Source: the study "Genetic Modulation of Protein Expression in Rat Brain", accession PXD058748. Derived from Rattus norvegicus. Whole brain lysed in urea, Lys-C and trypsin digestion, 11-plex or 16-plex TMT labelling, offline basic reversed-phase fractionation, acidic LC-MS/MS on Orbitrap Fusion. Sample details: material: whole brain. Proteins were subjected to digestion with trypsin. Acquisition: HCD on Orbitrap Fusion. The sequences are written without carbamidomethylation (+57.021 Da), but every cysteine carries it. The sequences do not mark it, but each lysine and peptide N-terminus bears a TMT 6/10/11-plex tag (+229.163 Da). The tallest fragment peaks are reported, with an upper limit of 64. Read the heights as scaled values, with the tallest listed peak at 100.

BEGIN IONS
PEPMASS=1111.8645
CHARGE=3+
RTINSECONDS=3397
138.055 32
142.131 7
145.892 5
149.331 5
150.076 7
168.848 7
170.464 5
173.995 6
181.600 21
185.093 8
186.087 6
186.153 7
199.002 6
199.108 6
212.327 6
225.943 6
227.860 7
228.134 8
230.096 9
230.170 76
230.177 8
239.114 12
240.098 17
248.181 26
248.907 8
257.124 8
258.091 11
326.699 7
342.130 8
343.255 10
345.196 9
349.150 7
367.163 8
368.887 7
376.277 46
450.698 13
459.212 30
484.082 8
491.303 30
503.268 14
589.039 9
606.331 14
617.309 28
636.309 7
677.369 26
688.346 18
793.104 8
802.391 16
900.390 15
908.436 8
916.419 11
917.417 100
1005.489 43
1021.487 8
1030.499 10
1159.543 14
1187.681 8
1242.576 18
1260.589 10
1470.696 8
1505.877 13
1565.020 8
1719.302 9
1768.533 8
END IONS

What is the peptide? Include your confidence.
{"DSANANDIETVQQLLEDGADPCAADDK": "99%"}

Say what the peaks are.
186.087	int AN
228.134	int VQ
230.096	int PC-CO
230.170	tag ion
257.124	int QQ
258.091	int PC
345.196	b_1
376.277	y_1
459.212	int DIET
491.303	y_2
503.268	b_3
606.331	y_3
617.309	b_4
677.369	y_4
688.346	b_5
802.391	b_6
900.390	b_7-NH3
908.436	y_6
917.417	b_7
1005.489	y_7
1030.499	b_8
1159.543	b_9
1242.576	b_10-H2O
1260.589	b_10
1470.696	b_12-NH3

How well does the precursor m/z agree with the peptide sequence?
The calculated value is m/z 1111.8646, and the resulting error is -0.1 ppm.